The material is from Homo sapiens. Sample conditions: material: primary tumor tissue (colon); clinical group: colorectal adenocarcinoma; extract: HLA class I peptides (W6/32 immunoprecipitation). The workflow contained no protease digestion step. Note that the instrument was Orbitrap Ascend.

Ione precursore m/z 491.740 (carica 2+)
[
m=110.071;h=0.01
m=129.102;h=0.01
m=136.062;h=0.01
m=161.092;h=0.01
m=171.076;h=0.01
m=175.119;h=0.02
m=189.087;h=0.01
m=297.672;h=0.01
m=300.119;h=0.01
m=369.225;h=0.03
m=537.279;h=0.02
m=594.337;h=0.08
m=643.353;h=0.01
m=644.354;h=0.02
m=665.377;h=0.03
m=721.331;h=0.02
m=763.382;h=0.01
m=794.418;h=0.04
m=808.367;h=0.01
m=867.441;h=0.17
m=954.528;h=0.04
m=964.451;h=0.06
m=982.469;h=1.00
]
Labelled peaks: 175.119 is y1 | 537.279 is y5 | 721.331 is b7 | 763.382 is y7-NH3 | 808.367 is b8 | 867.441 is y8 | 982.469 is prec
Candidate: DSSRGAFSR
Match confidence: 90%
Alternatives: none
Modified residues: none; Calculated mass: 981.4628 Da; Cleavages seen: 4 of 8; Species: Homo sapiens; Neutral mass: 981.465 Da; Stretches of unproven order: S2-R4, G5-F7
Further peaks fit a co-eluting peptide: TSEAPQPPR [z=2] - 189.087 is b2 | 369.225 is y3 | 594.337 is y5 | 665.377 is y6 | 794.418 is y7